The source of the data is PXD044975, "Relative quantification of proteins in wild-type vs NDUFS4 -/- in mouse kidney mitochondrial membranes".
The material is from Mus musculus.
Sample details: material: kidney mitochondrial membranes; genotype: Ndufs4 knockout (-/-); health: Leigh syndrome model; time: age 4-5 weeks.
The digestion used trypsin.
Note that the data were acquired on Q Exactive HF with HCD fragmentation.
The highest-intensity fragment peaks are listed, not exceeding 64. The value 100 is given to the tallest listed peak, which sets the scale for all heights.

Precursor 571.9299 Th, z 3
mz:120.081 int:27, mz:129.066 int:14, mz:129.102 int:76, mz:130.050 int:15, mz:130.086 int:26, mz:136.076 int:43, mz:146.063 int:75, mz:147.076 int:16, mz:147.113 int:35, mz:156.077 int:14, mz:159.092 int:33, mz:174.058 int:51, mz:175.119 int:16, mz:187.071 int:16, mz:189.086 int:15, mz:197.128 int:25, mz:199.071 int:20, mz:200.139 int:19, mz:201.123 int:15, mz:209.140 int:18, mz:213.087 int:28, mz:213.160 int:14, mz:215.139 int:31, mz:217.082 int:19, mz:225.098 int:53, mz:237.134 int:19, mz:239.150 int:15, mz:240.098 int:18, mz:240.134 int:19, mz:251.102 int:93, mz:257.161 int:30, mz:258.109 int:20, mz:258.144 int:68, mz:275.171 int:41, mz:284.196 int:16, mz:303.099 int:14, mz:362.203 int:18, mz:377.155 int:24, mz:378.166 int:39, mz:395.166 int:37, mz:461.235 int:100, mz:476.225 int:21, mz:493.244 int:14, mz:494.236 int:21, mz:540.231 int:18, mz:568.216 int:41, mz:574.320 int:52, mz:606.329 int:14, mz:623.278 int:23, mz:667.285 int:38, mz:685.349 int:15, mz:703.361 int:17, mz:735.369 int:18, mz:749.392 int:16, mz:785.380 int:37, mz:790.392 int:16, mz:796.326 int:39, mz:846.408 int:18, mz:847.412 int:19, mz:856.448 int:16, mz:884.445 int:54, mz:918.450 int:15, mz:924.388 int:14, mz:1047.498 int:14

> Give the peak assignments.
{"y1 +K": 147.113, "y2 +Q": 275.171, "y4 +GE": 461.235, "y5 +L": 574.320, "y6 +E": 703.361, "y7 +S": 790.392, "y8 +G": 847.412, "y9 +A": 918.450, "y10 +E": 1047.498, "b1 +[Acetyl]-M": 174.058, "b2 +E": 303.099, "b4 +QH": 568.216, "b5 +V": 667.285, "b6 +E": 796.326, "b8 +AG": 924.388, "y1-H2O": 129.102, "y1-NH3": 130.086, "y2-H2O": 257.161, "y2-NH3": 258.144, "y6-H2O": 685.349, "a1": 146.063, "internal EAG-H2O": 240.098, "internal EAG": 258.109, "internal EQH-H2O": 377.155, "internal EQH": 395.166, "internal EQHV": 494.236}

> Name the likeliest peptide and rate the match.
1) [Acetyl]-MEQHVEAGSELGEQK, very strong, 99%
Further peaks fit a co-eluting peptide: DYQELMNTK, charge 2, m/z 571.26; its peaks: y3 362.203, y4 493.244, y5 606.329, y6 735.369